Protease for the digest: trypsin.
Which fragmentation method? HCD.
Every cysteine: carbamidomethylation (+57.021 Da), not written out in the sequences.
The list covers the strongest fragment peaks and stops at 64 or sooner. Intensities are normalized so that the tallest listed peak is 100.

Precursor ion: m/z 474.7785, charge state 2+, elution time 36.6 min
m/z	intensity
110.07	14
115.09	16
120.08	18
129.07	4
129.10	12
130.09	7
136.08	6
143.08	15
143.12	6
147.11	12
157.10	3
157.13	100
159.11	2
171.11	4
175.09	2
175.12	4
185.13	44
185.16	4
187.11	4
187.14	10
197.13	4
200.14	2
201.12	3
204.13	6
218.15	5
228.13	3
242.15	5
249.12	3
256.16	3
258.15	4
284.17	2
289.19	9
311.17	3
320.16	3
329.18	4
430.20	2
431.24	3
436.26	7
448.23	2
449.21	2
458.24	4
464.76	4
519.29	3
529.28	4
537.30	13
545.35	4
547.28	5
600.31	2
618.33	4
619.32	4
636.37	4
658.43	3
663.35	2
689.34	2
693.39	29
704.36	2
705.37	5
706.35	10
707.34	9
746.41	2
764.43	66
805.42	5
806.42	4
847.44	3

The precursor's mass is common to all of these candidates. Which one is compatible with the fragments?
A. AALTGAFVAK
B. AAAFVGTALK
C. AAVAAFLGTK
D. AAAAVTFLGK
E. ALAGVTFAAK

E - ALAGVTFAAK. b and y ions matched to peaks: 5 for A, 3 for B, 4 for C, 3 for D and 10 for E.

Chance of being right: 0.99
Identified fragments: 115.09 [int AA-CO], 120.08 [Imm-F], 129.07 [int AG], 129.10 [y1-H2O], 130.09 [y1-NH3], 143.08 [int AA], 147.11 [y1], 157.13 [a2], 185.13 [b2], 200.14 [y2-H2O], 201.12 [y2-NH3], 218.15 [y2], 228.13 [int AGV], 242.15 [int LAG], 249.12 [int TF], 256.16 [b3], 258.15 [int GVT], 289.19 [y3], 320.16 [int TFA], 329.18 [int AGVT], 436.26 [y4], 519.29 [y5-H2O], 537.30 [y5], 636.37 [y6], 693.39 [y7], 764.43 [y8]